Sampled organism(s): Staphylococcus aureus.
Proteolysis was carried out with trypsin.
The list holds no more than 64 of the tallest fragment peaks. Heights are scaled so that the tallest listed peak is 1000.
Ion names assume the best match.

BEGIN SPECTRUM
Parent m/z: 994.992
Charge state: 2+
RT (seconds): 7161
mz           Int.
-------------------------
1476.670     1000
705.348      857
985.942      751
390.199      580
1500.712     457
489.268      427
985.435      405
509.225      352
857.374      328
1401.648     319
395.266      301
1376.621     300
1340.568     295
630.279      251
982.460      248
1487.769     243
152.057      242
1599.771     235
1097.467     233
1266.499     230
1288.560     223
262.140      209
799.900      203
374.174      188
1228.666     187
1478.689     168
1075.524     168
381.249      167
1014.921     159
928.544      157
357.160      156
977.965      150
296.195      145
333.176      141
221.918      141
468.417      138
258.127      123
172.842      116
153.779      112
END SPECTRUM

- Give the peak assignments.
  y4 390.199, b13 1500.712, y5 489.268, b12 1401.648, y14 1487.769, b14 1599.771, b11 1288.560, y2 262.140, y15-NH3²⁺ 799.900, b3 374.174, y11 1228.666, y9 928.544, y3 333.176

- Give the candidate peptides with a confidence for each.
  (pyro)-QYVQSGDYHNILVVGADK (99%)

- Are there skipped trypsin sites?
  Missed sites: 0.

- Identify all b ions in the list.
  b3, b11, b12, b13 and b14.